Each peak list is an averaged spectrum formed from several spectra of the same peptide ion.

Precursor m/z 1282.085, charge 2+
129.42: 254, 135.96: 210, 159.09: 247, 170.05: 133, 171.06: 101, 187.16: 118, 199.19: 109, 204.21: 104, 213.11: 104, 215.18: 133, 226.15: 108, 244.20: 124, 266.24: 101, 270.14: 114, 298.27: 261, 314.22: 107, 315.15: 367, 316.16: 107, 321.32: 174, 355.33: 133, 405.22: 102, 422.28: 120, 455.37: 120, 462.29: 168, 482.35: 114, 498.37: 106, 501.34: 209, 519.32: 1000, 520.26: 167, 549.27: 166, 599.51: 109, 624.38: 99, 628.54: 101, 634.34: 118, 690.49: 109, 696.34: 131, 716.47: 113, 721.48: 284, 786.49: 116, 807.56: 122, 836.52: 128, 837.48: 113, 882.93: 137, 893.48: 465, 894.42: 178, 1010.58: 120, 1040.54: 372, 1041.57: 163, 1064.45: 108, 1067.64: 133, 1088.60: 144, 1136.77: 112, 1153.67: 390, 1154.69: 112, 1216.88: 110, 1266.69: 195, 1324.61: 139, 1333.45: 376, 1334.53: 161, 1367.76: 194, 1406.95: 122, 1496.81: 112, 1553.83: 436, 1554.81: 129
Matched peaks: [(519.32, "y5+"), (893.48, "y9+"), (1553.83, "y15+"), (1153.67, "y11+"), (1040.54, "y10+"), (315.15, "b2+"), (721.48, "y7+"), (298.27, "b2-NH3+"), (501.34, "y5-H2O+"), (1266.69, "y12+"), (1367.76, "y13+"), (321.32, "y3+"), (462.29, "b3+"), (520.26, "y5+ M+1"), (1041.57, "y10+ M+1"), (1067.64, "b9+"), (1554.81, "y15+ M+1"), (836.52, "y8+"), (422.28, "y4+"), (1010.58, "b8+"), (634.34, "y6+"), (1496.81, "y14+"), (1154.69, "y11+ M+1"), (405.22, "y4-NH3+")]
Possible peptides:
* WQFYGDNVGETILFGDSDPTSSK (prob. 0.99)
Order not fixed by the main ion series: W1-Q2, Y4-V8, S21-K23

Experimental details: This sample is of Zea mays origin. Fragmentation technique: HCD. Fragment m/z values are accurate only to about 0.5.